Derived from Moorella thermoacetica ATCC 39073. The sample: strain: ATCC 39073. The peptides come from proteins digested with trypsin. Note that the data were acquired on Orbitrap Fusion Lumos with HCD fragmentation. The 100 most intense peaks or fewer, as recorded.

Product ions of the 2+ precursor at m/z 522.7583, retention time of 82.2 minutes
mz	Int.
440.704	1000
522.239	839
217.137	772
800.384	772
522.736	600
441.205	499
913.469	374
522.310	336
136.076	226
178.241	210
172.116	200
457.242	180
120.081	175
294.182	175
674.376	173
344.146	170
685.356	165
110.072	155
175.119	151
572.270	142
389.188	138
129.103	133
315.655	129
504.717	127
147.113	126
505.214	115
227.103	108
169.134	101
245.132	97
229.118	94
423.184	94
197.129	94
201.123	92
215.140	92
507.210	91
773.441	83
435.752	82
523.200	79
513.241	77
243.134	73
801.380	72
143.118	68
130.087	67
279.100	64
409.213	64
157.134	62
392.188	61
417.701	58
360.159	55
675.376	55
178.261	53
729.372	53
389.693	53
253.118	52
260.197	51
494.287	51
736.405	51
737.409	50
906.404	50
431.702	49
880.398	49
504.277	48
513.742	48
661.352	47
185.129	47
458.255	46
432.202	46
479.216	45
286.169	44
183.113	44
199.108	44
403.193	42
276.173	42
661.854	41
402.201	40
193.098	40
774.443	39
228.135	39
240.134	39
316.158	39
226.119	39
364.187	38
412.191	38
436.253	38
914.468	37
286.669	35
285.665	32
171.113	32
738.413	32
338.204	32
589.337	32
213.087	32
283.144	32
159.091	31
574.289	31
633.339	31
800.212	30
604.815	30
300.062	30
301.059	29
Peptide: MLDIDYFK - 99%
PTMs: none
Formula: C49H73N9O14S
Calculated monoisotopic mass: 1043.4998 Da
Matched intensity: 33%
Cleavages seen: 7 of 7
Order taken from the database: none
Ion assignments: 147.11 is y1, 294.18 is y2, 457.24 is y3, 572.27 is y4, 685.36 is y5, 800.38 is y6, 913.47 is y7, 245.13 is b2, 360.16 is b3, 129.10 is y1-H2O, 130.09 is y1-NH3, 276.17 is y2-H2O, 880.40 is b7-H2O, 217.14 is a2, 344.15 is internal DID, 507.21 is internal DIDY, 120.08 is F immonium, 136.08 is Y immonium, 801.38 is y6 isotope, 914.47 is y7 isotope